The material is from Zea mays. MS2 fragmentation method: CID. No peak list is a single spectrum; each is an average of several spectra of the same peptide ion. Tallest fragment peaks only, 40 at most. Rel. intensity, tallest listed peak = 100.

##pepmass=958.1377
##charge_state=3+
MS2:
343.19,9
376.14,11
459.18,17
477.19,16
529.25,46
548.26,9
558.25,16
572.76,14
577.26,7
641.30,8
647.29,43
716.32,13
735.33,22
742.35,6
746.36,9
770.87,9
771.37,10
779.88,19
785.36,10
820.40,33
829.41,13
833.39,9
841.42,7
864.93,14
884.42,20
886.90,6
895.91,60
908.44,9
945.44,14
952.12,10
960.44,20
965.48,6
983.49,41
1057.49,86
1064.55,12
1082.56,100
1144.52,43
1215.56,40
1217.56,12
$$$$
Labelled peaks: 960.44 y8; 1057.49 y9 +P; 529.25 y9(2+); 1144.52 y10 +S; 572.76 y10(2+); 1215.56 y11 +A; 895.91 y16(2+); 945.44 y17(2+) +V; 343.19 b3 +IQT; 785.36 b7; 884.42 b8 +V; 983.49 b9 +V; 1082.56 b10 +V; 886.90 y16-18(2+); 965.48 b9-18; 1064.55 b10-18; 952.12 precursor-18(3+); 376.14 int(PYD); 477.19 int(PYDT); 641.30 int(PTDEVV); 647.29 int(PYDTVA)
Best match: IQTPTDEVVVPYDTVASPPEDLEETK
How sure: probable, 90%
Molecular formula: C126H198N28O48
Stretches of unproven order: I1-T3, P4-E7, P11-V15, P19-K26